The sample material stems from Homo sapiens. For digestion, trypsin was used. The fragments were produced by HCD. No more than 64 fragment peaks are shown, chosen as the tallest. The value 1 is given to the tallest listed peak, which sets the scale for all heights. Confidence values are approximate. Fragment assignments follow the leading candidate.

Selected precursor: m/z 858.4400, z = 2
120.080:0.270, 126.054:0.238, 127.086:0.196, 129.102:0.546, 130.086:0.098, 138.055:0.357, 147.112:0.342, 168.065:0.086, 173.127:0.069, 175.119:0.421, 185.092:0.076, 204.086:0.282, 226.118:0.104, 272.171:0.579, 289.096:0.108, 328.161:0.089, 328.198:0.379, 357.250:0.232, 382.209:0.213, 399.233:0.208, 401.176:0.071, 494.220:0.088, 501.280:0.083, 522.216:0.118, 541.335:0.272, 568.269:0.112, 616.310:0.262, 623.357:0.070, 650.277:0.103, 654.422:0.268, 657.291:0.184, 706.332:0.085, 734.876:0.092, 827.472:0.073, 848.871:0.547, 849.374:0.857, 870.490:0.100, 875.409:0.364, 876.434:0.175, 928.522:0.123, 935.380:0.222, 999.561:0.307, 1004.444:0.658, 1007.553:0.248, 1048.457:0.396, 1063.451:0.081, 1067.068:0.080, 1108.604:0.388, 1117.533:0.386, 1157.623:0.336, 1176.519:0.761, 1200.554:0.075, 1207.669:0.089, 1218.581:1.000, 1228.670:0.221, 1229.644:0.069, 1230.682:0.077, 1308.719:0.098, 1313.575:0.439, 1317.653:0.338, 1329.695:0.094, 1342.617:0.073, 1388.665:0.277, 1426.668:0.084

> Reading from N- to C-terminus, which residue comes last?
That is arginine (R).

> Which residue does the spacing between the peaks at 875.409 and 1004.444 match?
The gap amounts to 129.035; the matching residue is glutamate (E) at residue mass 129.043.

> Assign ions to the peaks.
175.119 (y1), 272.171 (y2), 328.198 (b3), 382.209 (b4-NH3), 399.233 (b4), 494.220 (y9-NH3++), 616.310 (y6), 875.409 (y8), 1004.444 (y9), 1117.533 (y10), 1200.554 (y11-H2O), 1218.581 (y11), 1317.653 (y12), 1388.665 (y13)

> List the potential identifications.
* (carb)-VGKAVTLEC(cam)VSAGEPR | 99%

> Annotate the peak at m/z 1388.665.
The ion observed at m/z 1388.665 is y13. It represents the last 13 residues (AVTLECVSAGEPR), charge 1+.